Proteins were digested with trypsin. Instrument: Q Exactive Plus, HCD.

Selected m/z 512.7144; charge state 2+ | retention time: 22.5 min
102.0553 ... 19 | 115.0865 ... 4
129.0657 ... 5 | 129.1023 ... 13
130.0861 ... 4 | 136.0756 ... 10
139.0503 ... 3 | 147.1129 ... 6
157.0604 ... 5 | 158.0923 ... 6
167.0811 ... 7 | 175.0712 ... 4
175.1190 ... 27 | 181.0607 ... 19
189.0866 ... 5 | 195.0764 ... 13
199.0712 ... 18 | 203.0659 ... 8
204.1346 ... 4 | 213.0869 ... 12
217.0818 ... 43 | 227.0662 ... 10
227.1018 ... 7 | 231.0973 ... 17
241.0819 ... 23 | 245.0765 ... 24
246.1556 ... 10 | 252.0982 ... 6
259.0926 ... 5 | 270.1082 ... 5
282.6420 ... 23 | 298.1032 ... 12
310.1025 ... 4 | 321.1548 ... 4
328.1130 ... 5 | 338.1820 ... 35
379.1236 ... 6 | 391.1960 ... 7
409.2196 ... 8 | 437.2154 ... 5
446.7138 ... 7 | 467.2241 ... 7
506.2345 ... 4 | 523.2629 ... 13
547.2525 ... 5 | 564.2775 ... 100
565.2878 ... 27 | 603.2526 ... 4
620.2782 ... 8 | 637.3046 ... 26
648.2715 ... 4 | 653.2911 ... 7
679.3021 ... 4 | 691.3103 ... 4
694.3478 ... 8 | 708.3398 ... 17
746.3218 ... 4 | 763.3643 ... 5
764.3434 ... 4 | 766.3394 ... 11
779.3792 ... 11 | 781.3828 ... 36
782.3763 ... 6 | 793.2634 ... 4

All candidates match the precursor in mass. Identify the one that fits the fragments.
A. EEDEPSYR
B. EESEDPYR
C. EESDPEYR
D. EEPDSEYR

Best fit: C
The number of matched b and y ions is 4 for A, 5 for B, 8 for C and 5 for D.

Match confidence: 99%
Explained peaks:
y1 +R 175.1190
y2 +Y 338.1820
y3 +E 467.2241
y4 +P 564.2775
y4++ 282.6420
y5 +D 679.3021
y6 +S 766.3394
b2 +EE 259.0926
y1-NH3 158.0923
y2-NH3 321.1548
y4-NH3 547.2525
b2-H2O 241.0819
b3-H2O 328.1130
a1 102.0553
a2 231.0973
imm(Y) 136.0756